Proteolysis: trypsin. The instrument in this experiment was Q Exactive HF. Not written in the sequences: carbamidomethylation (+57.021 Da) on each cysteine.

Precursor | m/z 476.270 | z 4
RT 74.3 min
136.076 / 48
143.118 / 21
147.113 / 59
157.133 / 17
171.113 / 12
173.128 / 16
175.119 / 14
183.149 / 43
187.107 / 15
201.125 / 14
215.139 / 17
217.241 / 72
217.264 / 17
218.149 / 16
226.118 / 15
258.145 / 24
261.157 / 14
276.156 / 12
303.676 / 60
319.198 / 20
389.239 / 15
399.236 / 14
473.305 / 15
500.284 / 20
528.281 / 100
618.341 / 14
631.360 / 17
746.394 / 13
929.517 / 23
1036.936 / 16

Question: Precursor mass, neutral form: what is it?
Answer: 1901.051 Da, calculated as (m/z − 1.00728) × 4.

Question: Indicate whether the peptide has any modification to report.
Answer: None.

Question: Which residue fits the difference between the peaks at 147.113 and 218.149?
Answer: The difference is 71.036, which corresponds to alanine (A), residue mass 71.037.

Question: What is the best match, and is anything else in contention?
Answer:
* RIEELGFKPLTDALTAK [probable, 90%]

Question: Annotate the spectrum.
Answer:
mz,ion
147.113,y1 +K
218.149,y2 +A
319.198,y3 +T
618.341,y6 +DAL
929.517,y9 +PLT
631.360,y12++ +GFK
399.236,b3 +RIE
528.281,b4 +E
201.125,y2-NH3
500.284,a4

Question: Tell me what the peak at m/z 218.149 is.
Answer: Ion y2 is the peak at m/z 218.149: the last 2 residues (AK), charge 1+.

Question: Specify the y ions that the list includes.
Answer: y1, y2, y3, y6, y9 and y12.